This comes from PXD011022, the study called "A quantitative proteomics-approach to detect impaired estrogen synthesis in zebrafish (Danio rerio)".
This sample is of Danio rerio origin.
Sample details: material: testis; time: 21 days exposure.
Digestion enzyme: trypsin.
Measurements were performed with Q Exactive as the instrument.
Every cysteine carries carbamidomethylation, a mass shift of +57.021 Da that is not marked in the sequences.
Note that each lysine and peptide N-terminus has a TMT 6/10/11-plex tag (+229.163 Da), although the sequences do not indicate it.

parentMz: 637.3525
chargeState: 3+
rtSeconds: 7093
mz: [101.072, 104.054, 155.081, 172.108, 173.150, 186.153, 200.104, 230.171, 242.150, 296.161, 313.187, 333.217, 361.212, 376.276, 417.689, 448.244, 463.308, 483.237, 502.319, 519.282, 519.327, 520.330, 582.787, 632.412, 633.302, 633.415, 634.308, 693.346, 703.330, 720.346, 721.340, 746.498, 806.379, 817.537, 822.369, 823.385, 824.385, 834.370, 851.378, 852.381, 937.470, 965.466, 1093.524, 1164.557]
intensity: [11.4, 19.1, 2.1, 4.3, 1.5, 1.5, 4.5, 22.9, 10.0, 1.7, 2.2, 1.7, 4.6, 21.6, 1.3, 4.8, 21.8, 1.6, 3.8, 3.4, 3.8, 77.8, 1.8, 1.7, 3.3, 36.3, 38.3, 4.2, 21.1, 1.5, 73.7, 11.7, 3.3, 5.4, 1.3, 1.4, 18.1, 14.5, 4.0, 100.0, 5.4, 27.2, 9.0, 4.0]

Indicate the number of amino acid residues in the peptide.
It has 14 residues.

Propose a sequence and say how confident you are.
MSADSMLQALLGSK
Reliability: confident

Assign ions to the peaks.
immonium Q 101.072, immonium M 104.054, int(QA-CO) 172.108, int(QA) 200.104, whole tag 230.171, int(LQ) 242.150, int(LQA) 313.187, a1 333.217, b1 361.212, y1 376.276, b2 448.244, y2 463.308, y3-H2O 502.319, b3 519.282, y3 520.330, y4 633.415, b4 634.308, a5 693.346, b5-H2O 703.330, b5 721.340, y5 746.498, y6 817.537, a6 824.385, b6-H2O 834.370, b6 852.381, a7 937.470, b7 965.466, b8 1093.524, b9 1164.557

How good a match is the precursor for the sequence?
The m/z calculates to 637.3546, so the error is -3.2 ppm.

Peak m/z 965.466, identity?
m/z 965.466 is identified as b7, representing the first 7 residues (MSADSML), charge 1+.